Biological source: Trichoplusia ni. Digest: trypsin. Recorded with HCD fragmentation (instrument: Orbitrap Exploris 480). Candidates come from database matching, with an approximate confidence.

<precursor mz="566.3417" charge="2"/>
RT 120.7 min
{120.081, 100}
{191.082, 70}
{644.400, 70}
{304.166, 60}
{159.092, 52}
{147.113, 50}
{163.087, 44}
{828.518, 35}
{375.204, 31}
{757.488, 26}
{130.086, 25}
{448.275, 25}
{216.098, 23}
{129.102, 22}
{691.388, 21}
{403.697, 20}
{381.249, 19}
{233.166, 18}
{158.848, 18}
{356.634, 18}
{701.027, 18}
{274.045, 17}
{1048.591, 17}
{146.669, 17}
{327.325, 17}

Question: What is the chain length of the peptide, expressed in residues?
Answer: 10 residues in total.

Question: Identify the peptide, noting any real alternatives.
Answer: [+43.0058]-FLALPVITSK
Probability: 0.90
Close rivals: none

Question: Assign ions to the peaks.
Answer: y1 = 147.113; y4 = 448.275; y6 = 644.400; y7 = 757.488; y8 = 828.518; b1 = 191.082; b2 = 304.166; b3 = 375.204; y1-H2O = 129.102; y1-NH3 = 130.086; a1 = 163.087; int(ALPV) = 381.249; Imm-F = 120.081

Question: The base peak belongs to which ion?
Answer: At m/z 120.081: Imm-F, corresponding to the immonium ion of phenylalanine.

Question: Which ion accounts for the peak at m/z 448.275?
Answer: Ion y4 is the peak at m/z 448.275: the last 4 residues (ITSK), charge 1+.

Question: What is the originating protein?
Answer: Uncharacterized protein LOC113494730 (LOC113494730, A0A7E5VL01), residues 498 to 507.

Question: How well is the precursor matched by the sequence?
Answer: The error is -1.0 ppm, given a calculated m/z of 566.3422.